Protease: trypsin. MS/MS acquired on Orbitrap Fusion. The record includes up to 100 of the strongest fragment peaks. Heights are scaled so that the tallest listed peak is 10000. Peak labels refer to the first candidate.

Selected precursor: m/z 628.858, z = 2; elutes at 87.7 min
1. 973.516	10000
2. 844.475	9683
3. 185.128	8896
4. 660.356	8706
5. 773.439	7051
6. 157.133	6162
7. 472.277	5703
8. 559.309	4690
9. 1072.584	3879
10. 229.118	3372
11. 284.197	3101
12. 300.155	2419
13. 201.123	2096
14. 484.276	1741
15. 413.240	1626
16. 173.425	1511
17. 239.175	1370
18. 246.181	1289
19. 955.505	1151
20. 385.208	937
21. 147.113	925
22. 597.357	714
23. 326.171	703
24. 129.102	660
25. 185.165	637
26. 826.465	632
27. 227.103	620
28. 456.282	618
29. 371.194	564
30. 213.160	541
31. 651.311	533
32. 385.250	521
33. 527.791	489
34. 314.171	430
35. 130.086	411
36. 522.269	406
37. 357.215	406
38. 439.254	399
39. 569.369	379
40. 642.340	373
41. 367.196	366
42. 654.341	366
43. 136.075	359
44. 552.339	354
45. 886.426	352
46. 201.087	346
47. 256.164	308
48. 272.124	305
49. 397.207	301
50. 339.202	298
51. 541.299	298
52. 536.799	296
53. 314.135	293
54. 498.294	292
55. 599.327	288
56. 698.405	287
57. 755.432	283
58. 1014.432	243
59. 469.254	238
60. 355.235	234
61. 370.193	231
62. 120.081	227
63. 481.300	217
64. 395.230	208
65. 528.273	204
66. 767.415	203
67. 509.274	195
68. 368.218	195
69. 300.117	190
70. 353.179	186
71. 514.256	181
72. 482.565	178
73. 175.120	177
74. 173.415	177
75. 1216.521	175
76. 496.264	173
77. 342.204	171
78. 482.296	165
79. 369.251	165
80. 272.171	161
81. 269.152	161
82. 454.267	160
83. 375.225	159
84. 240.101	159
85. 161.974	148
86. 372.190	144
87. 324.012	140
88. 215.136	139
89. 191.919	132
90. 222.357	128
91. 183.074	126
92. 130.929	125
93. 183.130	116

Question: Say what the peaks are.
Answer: 129.102 y1-H2O; 130.086 y1-NH3; 147.113 y1; 157.133 a2; 183.074 int(EA-H2O); 185.128 b2; 185.165 int(LV-CO); 201.087 int(EA); 201.123 int(VE-CO); 213.160 int(LV); 227.103 int(PE); 229.118 int(VE); 246.181 y2; 284.197 b3; 300.155 int(VEA); 314.135 int(SPE); 314.171 int(EAL); 326.171 int(PEV); 342.204 int(LVE); 357.215 y3-H2O; 375.225 y3; 395.230 b4-H2O; 413.240 b4; 454.267 y4-H2O; 456.282 a5; 472.277 y4; 484.276 b5; 527.791 y10-H2O²⁺; 536.799 y10²⁺; 541.299 y5-H2O; 559.309 y5; 569.369 a6; 597.357 b6; 642.340 y6-H2O; 660.356 y6; 698.405 b7; 755.432 y7-H2O; 773.439 y7; 826.465 y8-H2O; 844.475 y8; 955.505 y9-H2O; 973.516 y9; 1072.584 y10

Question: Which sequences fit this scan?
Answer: ALVEALTSPEVK
Assignment confidence: 0.99

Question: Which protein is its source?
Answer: D-methionine transport system substrate-binding protein (ABID13_000228, A0A3E2VEZ4, Enterocloster citroniae), residues 284 to 295 (not unique: other genes encoding it, 1).

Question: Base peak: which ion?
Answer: At m/z 973.516 the ion is y9, which denotes the last 9 residues (EALTSPEVK), charge 1+.